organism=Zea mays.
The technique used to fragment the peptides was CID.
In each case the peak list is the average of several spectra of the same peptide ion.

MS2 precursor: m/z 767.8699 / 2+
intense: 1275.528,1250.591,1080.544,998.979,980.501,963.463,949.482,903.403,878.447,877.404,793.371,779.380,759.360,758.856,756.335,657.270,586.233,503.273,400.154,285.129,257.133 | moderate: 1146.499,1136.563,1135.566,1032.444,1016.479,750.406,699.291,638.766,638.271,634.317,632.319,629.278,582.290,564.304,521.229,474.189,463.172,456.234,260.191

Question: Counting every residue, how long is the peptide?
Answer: 12 residues.

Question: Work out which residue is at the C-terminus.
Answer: It is lysine (K).

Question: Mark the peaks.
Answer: 260.191 = y2 +LK | 503.273 = y4 +NE | 632.319 = y5 +E | 779.380 = y6 +F | 878.447 = y7 +V | 949.482 = y8 +A | 1135.566 = y9 +W | 1250.591 = y10 +D | 285.129 = b2 +HF | 400.154 = b3 +D | 586.233 = b4 +W | 657.270 = b5 +A | 756.335 = b6 +V | 903.403 = b7 +F | 1032.444 = b8 +E | 1146.499 = b9 +N | 1275.528 = b10 +E | 638.271 = b10++ | 257.133 = a2 | 629.278 = a5 | 758.856 = prec-H2O++ | 759.360 = prec-NH3++ | 638.766 = b10++ isotope | 1136.563 = y9 isotope

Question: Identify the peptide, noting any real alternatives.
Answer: HFDWAVFENELK
Assignment confidence: 99%

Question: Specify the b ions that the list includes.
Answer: b2, b3, b4, b5, b6, b7, b8, b9 and b10.

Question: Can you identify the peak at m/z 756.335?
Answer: The m/z 756.335 peak is b6, meaning the first 6 residues (HFDWAV), charge 1+.

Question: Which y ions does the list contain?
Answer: y2, y4, y5, y6, y7, y8, y9 and y10.